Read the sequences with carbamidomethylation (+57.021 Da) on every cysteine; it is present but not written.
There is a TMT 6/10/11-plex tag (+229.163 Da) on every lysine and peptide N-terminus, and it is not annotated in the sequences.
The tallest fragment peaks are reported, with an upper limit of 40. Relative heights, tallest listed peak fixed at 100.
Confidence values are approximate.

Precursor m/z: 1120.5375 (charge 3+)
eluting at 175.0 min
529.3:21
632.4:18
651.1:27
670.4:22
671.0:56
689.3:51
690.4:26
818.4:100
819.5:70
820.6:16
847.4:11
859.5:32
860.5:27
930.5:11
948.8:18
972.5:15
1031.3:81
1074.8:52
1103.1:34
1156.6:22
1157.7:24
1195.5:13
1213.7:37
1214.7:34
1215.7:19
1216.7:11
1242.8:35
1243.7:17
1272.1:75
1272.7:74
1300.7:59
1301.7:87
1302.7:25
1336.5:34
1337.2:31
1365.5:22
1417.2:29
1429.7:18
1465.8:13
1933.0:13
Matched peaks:
y5 529.3
b3 632.4
y13^2 651.1
y6 689.3
y6 13C 690.4
b4 818.4
y8 859.5
y9 930.5
y18^2 948.8
b6 972.5
b8 1156.6
b9-H2O 1195.5
b9 1213.7
b9 13C 1214.7
y26^2 1272.1
y13 1300.7
b24^2 1336.5
Candidates, best first:
* WSEWPGPSGPPGPELQQPGDTAGLCPADAR (strong)
Mods: only the fixed ones | Formula: C145[13C]4H220N39[15N]O47S | Calculated mass: 3358.5880 Da | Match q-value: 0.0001 | From protein: PIDD1 alternative open reading frame protein (PIDD1, C0HMD6) | Order not shown by the fragments: W1-E3, P5-G6, P7-S8, P10-G12, P13-Q17, P18-T21, G23-L24, P26-R30

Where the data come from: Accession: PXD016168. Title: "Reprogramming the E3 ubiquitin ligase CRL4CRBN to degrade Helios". The biological material was derived from Homo sapiens. Cleavage enzyme: trypsin. Tandem mass spectra were obtained on Orbitrap Fusion Lumos by means of CID fragmentation. Fragment m/z values are accurate only to about 0.5.